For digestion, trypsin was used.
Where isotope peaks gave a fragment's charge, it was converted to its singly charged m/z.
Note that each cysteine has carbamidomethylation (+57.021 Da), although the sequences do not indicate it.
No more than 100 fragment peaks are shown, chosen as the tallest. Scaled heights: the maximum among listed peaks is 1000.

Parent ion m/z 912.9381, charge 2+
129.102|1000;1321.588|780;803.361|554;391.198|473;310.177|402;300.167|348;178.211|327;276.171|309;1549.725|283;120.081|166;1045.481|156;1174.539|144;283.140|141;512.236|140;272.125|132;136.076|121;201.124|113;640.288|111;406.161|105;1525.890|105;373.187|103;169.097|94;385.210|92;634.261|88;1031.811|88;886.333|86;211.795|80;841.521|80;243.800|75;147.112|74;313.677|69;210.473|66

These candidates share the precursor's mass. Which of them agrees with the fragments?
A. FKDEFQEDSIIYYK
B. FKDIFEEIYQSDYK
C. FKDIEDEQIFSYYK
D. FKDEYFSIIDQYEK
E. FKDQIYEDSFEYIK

Answer: B (FKDIFEEIYQSDYK).

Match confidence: 0.99
Labelled peaks:
* 147.112 = y1 +K
* 310.177 = y2 +Y
* 512.236 = y4 +SD
* 640.288 = y5 +Q
* 803.361 = y6 +Y
* 1045.481 = y8 +EI
* 1174.539 = y9 +E
* 1321.588 = y10 +F
* 1549.725 = y12 +DI
* 276.171 = b2 +FK
* 391.198 = b3 +D
* 129.102 = y1-H2O
* 373.187 = b3-H2O
* 406.161 = internal FEE
* 120.081 = imm F
* 136.076 = imm Y